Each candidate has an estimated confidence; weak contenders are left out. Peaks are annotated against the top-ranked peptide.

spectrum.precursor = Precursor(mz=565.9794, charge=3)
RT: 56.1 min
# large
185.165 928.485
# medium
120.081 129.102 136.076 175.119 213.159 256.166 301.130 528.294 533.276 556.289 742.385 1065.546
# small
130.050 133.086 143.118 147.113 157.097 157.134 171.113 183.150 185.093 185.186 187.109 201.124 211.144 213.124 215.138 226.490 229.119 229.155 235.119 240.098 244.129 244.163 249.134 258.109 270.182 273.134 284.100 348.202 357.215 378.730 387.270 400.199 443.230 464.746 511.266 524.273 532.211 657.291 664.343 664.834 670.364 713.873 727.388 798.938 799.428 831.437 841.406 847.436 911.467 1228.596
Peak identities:
ion	m/z
int. GV-CO	129.102
Y immonium	136.076
int. IG-CO	143.118
int. GV	157.097
int. IG	171.113
y1	175.119
int. PS	185.093
a2	185.165
b2	213.159
int. HP	235.119
int. GVV	256.166
b3	270.182
int. YH-CO	273.134
int. YH	301.130
y3	387.270
int. VYH	400.199
y8^2	464.746
y9-H2O^2	524.273
y9^2	533.276
y11^2	664.343
y12^2	713.873
y13^2	742.385
y14^2	798.938
y7	831.437
y8-NH3	911.467
y8	928.485
y9	1065.546
y10	1228.596
Suggested sequence: VIGVVYHPSNNELVR
Match probability: 99%
Modified residues: none
Intensity explained: 70%
Bonds covered: 10 of 14
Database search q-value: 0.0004
Measured neutral mass: 1694.916 Da
Order taken from the database: S9-E12, L13-V14

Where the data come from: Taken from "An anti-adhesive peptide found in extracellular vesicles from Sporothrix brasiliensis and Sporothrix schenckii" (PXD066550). Species: Sporothrix sp. EVs lyophilized, bead-lysed in 8 M urea, reduced (DTT), alkylated (iodoacetamide), trypsin-digested, stage-tip desalted; nanoLC C18 90-min gradient on Orbitrap Exploris 480, DDA with HCD. Digest: trypsin. Precursors were fragmented using HCD; instrument: Orbitrap Exploris 480.